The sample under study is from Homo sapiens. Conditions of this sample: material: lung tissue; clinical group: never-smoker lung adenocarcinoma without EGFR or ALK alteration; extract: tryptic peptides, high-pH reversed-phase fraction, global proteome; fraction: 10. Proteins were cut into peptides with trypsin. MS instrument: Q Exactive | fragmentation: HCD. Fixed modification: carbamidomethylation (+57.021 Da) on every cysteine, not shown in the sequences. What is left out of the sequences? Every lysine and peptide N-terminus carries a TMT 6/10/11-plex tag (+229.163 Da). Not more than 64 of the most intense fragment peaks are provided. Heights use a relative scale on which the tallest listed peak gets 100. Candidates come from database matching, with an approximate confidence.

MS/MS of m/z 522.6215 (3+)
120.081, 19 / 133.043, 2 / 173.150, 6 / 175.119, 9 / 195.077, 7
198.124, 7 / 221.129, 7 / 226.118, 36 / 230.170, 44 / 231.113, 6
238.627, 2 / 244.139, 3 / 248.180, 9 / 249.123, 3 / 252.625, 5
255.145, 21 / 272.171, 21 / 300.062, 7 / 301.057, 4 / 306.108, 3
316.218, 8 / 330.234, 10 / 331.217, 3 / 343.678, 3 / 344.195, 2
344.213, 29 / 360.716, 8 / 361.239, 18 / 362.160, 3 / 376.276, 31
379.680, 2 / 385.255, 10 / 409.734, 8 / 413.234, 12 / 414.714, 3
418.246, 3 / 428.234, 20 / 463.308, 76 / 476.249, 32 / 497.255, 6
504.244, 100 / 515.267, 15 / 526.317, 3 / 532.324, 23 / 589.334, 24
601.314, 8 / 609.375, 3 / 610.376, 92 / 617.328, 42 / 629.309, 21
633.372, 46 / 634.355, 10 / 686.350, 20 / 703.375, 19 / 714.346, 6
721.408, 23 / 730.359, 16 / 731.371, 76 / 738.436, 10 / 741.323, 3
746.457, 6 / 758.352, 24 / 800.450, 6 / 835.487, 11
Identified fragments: y1 376.276; y2 463.308; y3 610.376; y4 738.436; y5 835.487; y5^2+ 418.246; b1 344.213; b2 504.244; b3 617.328; b4 731.371; y4-NH3 721.408; y4-H2O^2+ 360.716; y5-NH3^2+ 409.734; b4-NH3 714.346; a1 316.218; a2 476.249; a3 589.334; a4 703.375; internal PQ-CO 198.124; internal PQ 226.118; imm F 120.081; imm C(cam) 133.043; cleaved tag 230.170
Top hit: NCLNPQFSK
Conf.: very high
Chemical formula: C63[13C]8H114N16[15N]2O19S | Theoretical neutral mass: 1564.8437 Da | Error: -0.7 ppm | Intensity explained: 63% | Bond coverage: 8 of 8 | Source protein: Copine-3 (CPNE3, O75131) | Residues: 53-61 | Residues the ladder does not order: none